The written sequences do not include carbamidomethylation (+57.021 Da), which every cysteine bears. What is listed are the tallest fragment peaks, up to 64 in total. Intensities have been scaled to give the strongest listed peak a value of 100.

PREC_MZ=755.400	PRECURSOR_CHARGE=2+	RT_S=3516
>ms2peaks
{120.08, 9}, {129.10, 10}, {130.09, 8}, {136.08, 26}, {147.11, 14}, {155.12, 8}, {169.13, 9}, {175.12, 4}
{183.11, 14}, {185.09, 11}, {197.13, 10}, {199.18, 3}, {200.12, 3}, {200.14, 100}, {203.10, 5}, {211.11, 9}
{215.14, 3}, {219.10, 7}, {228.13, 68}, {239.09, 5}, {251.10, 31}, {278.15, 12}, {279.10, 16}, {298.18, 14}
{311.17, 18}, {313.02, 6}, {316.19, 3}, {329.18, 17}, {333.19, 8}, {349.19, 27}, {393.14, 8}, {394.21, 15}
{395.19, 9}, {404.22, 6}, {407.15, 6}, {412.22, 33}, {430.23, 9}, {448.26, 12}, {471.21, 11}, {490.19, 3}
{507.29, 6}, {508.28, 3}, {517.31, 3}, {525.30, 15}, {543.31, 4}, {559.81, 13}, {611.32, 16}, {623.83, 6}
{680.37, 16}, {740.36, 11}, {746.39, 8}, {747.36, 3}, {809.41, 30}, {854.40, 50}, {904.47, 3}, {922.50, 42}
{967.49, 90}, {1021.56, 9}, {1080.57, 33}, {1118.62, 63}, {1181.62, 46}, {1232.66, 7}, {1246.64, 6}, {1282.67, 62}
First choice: NLTTILNEYVAMK (firm, 99%)
PTMs: none
Chemical formula: C67H112N16O21S
Calculated mass: 1508.7909 Da
Taxon: Homo sapiens
Measured neutral mass: 1508.785 Da
Labelled peaks: 147.11 y1; 278.15 y2; 349.19 y3; 448.26 y4; 611.32 y5; 740.36 y6; 854.40 y7; 967.49 y8; 1080.57 y9; 1181.62 y10; 1282.67 y11; 228.13 b2; 329.18 b3; 430.23 b4; 543.31 b5; 129.10 y1-H2O; 130.09 y1-NH3; 211.11 b2-NH3; 311.17 b3-H2O; 412.22 b4-H2O; 525.30 b5-H2O; 200.14 a2; 746.39 p-H2O^2; 185.09 int. TT-H2O; 197.13 int. LT-H2O; 203.10 int. TT; 215.14 int. LT; 298.18 int. LTT-H2O; 316.19 int. LTT; 407.15 int. NEY; 136.08 immonium Y

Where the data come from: Taxon: Homo sapiens. Proteins were digested with trypsin. Fragmentation was carried out by HCD.